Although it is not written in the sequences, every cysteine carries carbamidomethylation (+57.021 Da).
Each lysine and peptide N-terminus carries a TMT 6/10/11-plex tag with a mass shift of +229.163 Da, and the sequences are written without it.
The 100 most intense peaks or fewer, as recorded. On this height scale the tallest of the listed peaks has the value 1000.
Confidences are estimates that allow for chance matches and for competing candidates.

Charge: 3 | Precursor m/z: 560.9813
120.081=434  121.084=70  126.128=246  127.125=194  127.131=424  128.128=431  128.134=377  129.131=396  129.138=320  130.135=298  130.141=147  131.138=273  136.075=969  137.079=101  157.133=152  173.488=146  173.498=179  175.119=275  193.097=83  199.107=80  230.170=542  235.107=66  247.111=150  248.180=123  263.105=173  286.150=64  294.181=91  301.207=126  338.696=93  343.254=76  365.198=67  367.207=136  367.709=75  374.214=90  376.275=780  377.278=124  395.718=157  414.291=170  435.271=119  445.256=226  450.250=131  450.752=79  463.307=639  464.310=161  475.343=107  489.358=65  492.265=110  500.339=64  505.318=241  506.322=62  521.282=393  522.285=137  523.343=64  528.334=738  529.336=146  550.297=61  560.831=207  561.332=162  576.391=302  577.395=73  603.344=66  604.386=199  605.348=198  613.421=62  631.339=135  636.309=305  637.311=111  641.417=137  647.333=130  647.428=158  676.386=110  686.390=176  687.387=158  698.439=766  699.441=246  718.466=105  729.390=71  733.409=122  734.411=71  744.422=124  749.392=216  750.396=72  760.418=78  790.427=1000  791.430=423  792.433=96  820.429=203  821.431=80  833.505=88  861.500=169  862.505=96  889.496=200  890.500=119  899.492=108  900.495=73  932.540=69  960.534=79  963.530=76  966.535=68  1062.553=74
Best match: ALNLGYALDFAQR (0.99)
Modified residues: only the fixed ones | Calculated monoisotopic mass: 1679.9198 Da | Intensity explained: 51% | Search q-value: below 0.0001
Fragment matches:
imm F 120.081
imm F isotope 121.084
reporter 126.128
reporter 127.125
reporter 127.131
reporter 128.128
reporter 128.134
reporter 129.131
reporter 129.138
reporter 130.135
reporter 130.141
reporter 131.138
imm Y 136.075
imm Y isotope 137.079
y1+ 175.119
whole tag 230.170
y2-NH3+ 286.150
b1+ 301.207
y3+ 374.214
b2+ 414.291
a3+ 500.339
y4+ 521.282
y4+ isotope 522.285
b3+ 528.334
b3+ isotope 529.336
a4+ 613.421
y5+ 636.309
y5+ isotope 637.311
b4+ 641.417
b5+ 698.439
b5+ isotope 699.441
y6+ 749.392
y6+ isotope 750.396
y7+ 820.429
y7+ isotope 821.431
a6+ 833.505
b6+ 861.500
b6+ isotope 862.505
b7+ 932.540
Likely also present: DFLAGGVAAAISK, charge 3, m/z 560.00; its peaks: y1+ 376.275, y2+ 463.307, b2+ 492.265, y3+ 576.391, b3+ 605.348, y4+ 647.428, b4+ 676.386, y5+ 718.466, b5+ 733.409, b6+ 790.427, b7+ 889.496, b8+ 960.534

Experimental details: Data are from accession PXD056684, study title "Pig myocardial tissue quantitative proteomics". The sample derives from Sus scrofa domesticus. Recorded for this sample: strain: Large White; material: myocardial tissue. The digest was prepared with trypsin. Mass spectrometer: Orbitrap Fusion. Fragmentation method: HCD.